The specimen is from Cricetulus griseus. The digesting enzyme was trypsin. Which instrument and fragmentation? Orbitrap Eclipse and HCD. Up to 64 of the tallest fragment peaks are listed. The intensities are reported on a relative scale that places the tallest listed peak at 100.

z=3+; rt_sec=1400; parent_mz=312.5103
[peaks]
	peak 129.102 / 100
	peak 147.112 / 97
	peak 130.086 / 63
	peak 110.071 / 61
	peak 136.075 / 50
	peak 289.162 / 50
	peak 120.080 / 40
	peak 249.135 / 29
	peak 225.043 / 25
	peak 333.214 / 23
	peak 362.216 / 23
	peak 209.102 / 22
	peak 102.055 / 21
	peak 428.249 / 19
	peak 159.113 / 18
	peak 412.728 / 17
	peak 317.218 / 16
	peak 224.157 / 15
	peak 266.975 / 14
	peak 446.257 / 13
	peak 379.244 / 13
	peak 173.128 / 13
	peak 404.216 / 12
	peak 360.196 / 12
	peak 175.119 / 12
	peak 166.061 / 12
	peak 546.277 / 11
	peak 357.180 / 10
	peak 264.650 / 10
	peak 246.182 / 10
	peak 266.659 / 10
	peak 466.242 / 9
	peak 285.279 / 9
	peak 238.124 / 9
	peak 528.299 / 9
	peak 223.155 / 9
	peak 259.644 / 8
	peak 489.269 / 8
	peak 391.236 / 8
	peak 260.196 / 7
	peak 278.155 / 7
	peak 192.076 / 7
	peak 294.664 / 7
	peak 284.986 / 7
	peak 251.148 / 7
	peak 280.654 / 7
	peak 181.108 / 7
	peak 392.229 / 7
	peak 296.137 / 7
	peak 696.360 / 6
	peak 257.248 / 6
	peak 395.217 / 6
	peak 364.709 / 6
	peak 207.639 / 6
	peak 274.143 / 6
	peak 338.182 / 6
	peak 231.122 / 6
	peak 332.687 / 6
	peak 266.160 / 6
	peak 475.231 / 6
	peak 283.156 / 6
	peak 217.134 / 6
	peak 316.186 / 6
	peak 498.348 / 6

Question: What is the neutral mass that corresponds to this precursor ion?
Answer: 934.509 Da, from (m/z − 1.00728) × 3.

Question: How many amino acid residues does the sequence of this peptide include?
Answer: 8 residues.

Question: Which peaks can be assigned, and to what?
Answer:
- y1, 147.112
- y2, 260.196
- y3, 317.218
- y3^2, 159.113
- y4, 446.257
- y7^2, 404.216
- y1-H2O, 129.102
- y1-NH3, 130.086
- y4-H2O, 428.249
- imm E, 102.055
- imm F, 120.080

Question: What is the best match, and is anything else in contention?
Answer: KFVDEGIK - confident, 99%
Likely also present: AHSIHIMK [z=3] - b2 209.102, y2 278.155, b3 296.137, y3 391.236, y4 528.299, b5 546.277